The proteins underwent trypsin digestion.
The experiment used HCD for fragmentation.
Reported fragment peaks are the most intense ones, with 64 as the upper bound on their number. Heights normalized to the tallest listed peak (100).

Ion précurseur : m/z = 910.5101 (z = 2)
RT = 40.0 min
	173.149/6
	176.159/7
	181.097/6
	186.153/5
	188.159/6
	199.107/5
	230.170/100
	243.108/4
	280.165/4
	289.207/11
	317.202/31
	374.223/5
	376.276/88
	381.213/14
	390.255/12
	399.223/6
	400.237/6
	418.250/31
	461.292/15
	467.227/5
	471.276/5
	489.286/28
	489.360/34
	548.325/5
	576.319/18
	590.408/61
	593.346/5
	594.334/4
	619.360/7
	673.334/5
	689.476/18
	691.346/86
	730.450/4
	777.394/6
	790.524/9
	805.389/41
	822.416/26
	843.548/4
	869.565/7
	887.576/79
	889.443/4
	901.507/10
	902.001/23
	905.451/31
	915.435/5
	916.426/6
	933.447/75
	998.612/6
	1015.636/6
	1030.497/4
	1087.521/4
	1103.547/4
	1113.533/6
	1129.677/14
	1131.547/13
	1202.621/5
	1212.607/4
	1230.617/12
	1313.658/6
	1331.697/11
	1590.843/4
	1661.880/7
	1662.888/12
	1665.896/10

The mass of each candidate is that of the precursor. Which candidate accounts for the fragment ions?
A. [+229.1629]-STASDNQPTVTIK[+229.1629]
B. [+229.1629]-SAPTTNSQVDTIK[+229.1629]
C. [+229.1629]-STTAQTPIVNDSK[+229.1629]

Option A, [+229.1629]-STASDNQPTVTIK[+229.1629]. How many b and y ions match? 18 for A, 5 for B and 3 for C.

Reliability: almost certain
Identified fragments:
376.28,y1
489.36,y2
590.41,y3
689.48,y4
790.52,y5
887.58,y6
1015.64,y7
1129.68,y8
317.20,b1
418.25,b2
489.29,b3
576.32,b4
691.35,b5
805.39,b6
933.45,b7
1030.50,b8
1131.55,b9
1230.62,b10
869.57,y6-18
998.61,y7-17
400.24,b2-18
471.28,b3-18
673.33,b5-18
915.44,b7-18
916.43,b7-17
1113.53,b9-18
1212.61,b10-18
1313.66,b11-18
289.21,a1
390.26,a2
461.29,a3
548.33,a4
777.39,a6
905.45,a7
1103.55,a9
1202.62,a10
901.51,precursor-18(2+)
902.00,precursor-17(2+)
181.10,internal PT-18
199.11,internal PT
243.11,internal NQ
399.22,internal PTVT
230.17,tag ion